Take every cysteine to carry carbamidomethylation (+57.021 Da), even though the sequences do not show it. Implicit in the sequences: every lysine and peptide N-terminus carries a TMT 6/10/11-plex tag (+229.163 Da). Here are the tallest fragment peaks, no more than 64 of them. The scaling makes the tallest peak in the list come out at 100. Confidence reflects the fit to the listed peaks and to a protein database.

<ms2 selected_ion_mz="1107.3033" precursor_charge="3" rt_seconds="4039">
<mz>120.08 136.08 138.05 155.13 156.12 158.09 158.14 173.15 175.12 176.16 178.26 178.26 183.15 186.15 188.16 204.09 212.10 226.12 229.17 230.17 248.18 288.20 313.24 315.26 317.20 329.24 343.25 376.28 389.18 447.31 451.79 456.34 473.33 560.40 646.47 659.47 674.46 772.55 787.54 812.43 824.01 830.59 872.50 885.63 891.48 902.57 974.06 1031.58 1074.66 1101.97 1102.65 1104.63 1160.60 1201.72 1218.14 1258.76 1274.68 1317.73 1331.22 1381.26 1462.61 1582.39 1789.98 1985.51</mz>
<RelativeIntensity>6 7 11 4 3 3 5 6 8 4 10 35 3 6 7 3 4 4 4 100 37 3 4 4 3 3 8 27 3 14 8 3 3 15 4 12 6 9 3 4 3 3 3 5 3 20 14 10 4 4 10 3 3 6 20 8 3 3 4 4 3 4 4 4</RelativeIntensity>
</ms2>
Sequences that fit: {"SKLDAEVSKWDDSGNDIIVLAK": 0.99}
Modifications: only the fixed ones
Precursor mass error: +1.0 ppm
Matched intensity: 55%
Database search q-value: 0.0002
From protein: Catenin alpha-1 (Ctnna1, G3HEY9)
Position in protein: 696-717
Organism: Cricetulus griseus
Precursor neutral mass: 3318.888 Da
What each peak is:
376.28  y1 +K
447.31  y2 +A
560.40  y3 +L
659.47  y4 +V
772.55  y5 +I
885.63  y6 +I
1258.76  y10
317.20  b1 +S
674.46  b2 +K
787.54  b3 +L
902.57  b4 +D
451.79  b4++
1102.65  b6 +AE
1201.72  b7 +V
974.06  b11++
1031.58  b12++ +D
1218.14  b16++
1274.68  b17++ +I
1331.22  b18++ +I
646.47  a2
1074.66  a6
230.17  cleaved tag

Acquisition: The sample analysed here came from Cricetulus griseus. Recorded for this sample: tmt channels: CHO-K1-IgG cells, CHL-YN-IgG cells, lung tissue (triplicates); fraction: 12. The proteins had been digested by trypsin. Measured on Orbitrap Fusion Lumos (HCD).